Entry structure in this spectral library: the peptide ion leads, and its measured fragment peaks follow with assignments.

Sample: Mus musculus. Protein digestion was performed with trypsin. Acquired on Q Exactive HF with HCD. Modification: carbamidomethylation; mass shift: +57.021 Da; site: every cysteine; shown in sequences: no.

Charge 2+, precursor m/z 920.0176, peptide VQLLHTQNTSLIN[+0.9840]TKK
1. [129.102:62] "y1-H2O"
2. [130.086:7] "y1-NH3"
3. [131.082:8]
4. [147.113:14] "y1"
5. [211.106:9] "b2-NH3"
6. [228.134:65] "b2"
7. [230.149:30] "TK internal"
8. [251.151:7] "LH internal"
9. [275.207:27] "y2"
10. [341.218:75] "b3"
11. [345.177:6] "N[+0.9840]TK internal"
12. [358.246:6] "y3-H2O"
13. [376.255:100] "y3"
14. [454.303:11] "b4"
15. [491.282:70] "y4"
16. [563.365:17] "a5"
17. [591.361:28] "b5"
18. [604.365:14] "y5"
19. [672.965:12]
20. [673.302:11]
21. [673.640:8]
22. [684.364:15] "y12-H2O++"
23. [692.407:19] "b6"
24. [693.373:28] "y12++"
25. [740.910:7] "y13-H2O++"
26. [749.917:13] "y13++"
27. [795.399:7]
28. [797.952:8]
29. [804.489:7] "y7"
30. [806.457:14] "y14++"
31. [820.470:9] "b7"
32. [861.968:8] "y15-NH3++"
33. [895.463:10]
34. [902.505:10]
35. [905.529:7] "y8"
36. [911.016:45] "prec-H2O++"
37. [934.512:8] "b8"
38. [1008.942:9]
39. [1009.472:6]
40. [1010.482:18]
41. [1019.575:16] "y9"
42. [1035.562:8] "b9"
43. [1104.580:8] "b10-H2O"
44. [1122.608:8]
45. [1123.575:9]
46. [1130.606:10] "y10-NH3"
47. [1147.626:18] "y10"
48. [1217.652:15] "b11-H2O"
49. [1230.678:8] "y11-H2O"
50. [1235.675:19] "b11"
51. [1247.696:8]
52. [1248.680:53] "y11"
53. [1331.735:7] "b12-NH3"
54. [1348.756:40] "b12"
55. [1367.729:17] "y12-H2O"
56. [1385.735:53] "y12"
57. [1445.785:9] "b13-H2O"
58. [1446.759:8] "b13-NH3"
59. [1463.782:56] "b13"
60. [1498.828:13] "y13"
61. [1564.839:7] "b14"
62. [1611.891:9] "y14"
63. [1660.748:13]
64. [1661.728:10]
How sure: 99%

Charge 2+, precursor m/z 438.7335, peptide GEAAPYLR
1. [69.070:5]
2. [70.066:18] "immonium P"
3. [72.081:32]
4. [84.045:14] "immonium E-H2O"
5. [84.081:23]
6. [86.097:100] "immonium L/I"
7. [87.056:6]
8. [88.040:4]
9. [102.055:12] "immonium E"
10. [110.071:11]
11. [115.086:3]
12. [120.081:15]
13. [124.039:3]
14. [126.055:9]
15. [129.102:24]
16. [130.086:8]
17. [136.076:16] "immonium Y"
18. [141.066:15]
19. [143.081:4]
20. [143.118:5]
21. [144.065:3]
22. [147.113:14]
23. [154.050:13]
24. [158.092:4] "y1-NH3"
25. [159.076:22] "a2"
26. [159.092:9]
27. [171.076:12]
28. [171.112:7]
29. [175.119:21] "y1"
30. [183.113:8]
31. [187.071:39] "b2"
32. [187.108:20]
33. [187.144:5]
34. [189.087:55]
35. [191.117:4]
36. [199.071:4]
37. [199.181:10]
38. [201.087:4]
39. [201.123:9]
40. [213.087:4]
41. [215.140:4]
42. [217.082:63]
43. [226.118:3]
44. [229.118:5]
45. [258.108:28] "b3"
46. [261.123:3]
47. [274.663:23] "y4++"
48. [316.152:4]
49. [323.671:11]
50. [344.171:5]
51. [361.199:11]
52. [448.230:3]
53. [451.265:4] "y3"
54. [472.231:4]
55. [489.256:14]
56. [531.290:5] "y4-NH3"
57. [543.276:6]
58. [548.319:40] "y4"
59. [549.312:8]
60. [560.294:39]
61. [619.357:7] "y5"
62. [646.331:5]
63. [659.363:26]
64. [690.396:14] "y6"
How sure: 98%